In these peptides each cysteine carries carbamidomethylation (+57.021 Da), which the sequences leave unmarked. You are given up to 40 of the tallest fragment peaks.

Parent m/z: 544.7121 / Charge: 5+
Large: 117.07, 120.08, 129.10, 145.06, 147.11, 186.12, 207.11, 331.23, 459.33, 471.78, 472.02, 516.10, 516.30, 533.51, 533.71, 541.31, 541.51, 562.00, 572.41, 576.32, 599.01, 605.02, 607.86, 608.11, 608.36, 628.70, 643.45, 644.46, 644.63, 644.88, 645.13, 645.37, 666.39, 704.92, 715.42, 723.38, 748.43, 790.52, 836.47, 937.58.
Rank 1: GSFGKVFLAEFKKTNQFFAIKALK
Confidence: 99%
Also possible: none close
Elemental formula: C132H203N31O31
Calculated monoisotopic mass: 2718.5261 Da
Precursor mass error: -0.7 ppm
Source protein: Protein kinase C theta type (PRKCQ, Q04759)
Organism: Homo sapiens
Neutral mass: 2718.524 Da
Residues whose order the peaks leave open: G1-S2, F3-K5, F11-K12, K13-Q16, A22-L23
What each peak is:
- 120.08: F immonium
- 129.10: y1-H2O
- 628.70: y16^3+
- 723.38: b7
- 790.52: y7
- 643.45: y6
- 576.32: b6
- 562.00: y14^3+
- 117.07: a2
- 666.39: y17^3+
- 145.06: b2
- 459.33: y4
- 541.51: parent-NH3^5+ iso1
- 572.41: y5
- 331.23: y3
- 186.12: int. GK
- 147.11: y1
- 541.31: parent-NH3^5+
- 836.47: b8
- 704.92: y12^2+
- 748.43: y19^3+
- 715.42: y18^3+
- 605.02: y15^3+
- 937.58: y8

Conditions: The sample originates from Homo sapiens. Digestion enzyme: trypsin. MS2 fragmentation method: HCD.